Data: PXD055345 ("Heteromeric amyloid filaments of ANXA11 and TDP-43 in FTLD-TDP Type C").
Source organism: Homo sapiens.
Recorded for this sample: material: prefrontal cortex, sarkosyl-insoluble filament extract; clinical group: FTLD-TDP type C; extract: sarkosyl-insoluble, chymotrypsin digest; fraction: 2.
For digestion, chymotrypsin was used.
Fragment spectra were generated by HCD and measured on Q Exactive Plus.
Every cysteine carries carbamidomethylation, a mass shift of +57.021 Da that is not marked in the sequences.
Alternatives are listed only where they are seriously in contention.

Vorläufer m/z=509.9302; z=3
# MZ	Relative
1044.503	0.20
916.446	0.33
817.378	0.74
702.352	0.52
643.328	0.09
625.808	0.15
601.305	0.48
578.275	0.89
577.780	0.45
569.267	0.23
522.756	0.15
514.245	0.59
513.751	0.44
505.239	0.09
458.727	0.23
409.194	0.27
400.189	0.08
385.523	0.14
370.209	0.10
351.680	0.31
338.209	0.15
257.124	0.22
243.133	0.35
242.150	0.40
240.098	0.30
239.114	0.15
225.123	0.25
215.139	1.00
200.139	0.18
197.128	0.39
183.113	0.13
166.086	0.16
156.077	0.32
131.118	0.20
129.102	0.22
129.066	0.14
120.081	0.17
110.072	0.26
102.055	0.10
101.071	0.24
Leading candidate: ELLQQVDTSTRTH, probability 0.99
Formula: C63H106N20O24 | Theoretical neutral mass: 1526.7689 Da | Cleavages seen: 8 of 12 | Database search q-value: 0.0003 | Source protein: Keratin, type II cytoskeletal 1 (KRT1, P04264) | Location: 213-225 | Species: Homo sapiens | Termini: one end was not made by the enzyme | Order taken from the database: E1-L2, L3-Q4, S9-R11
Fragment matches:
101.071	imm(Q)
102.055	a1
110.072	imm(H)
129.066	y2^2+
156.077	y1
215.139	a2
225.123	b2-H2O
239.114	y2-H2O
242.150	internal-LQ
243.133	b2
257.124	y2
338.209	b3-H2O
351.680	y6^2+
370.209	internal-LQQ
400.189	y7-H2O^2+
409.194	y7^2+
458.727	y8^2+
513.751	y9-H2O^2+
514.245	y9-NH3^2+
522.756	y9^2+
577.780	y10-H2O^2+
578.275	y10-NH3^2+
601.305	y5
643.328	y11^2+
702.352	y6
817.378	y7
916.446	y8
1044.503	y9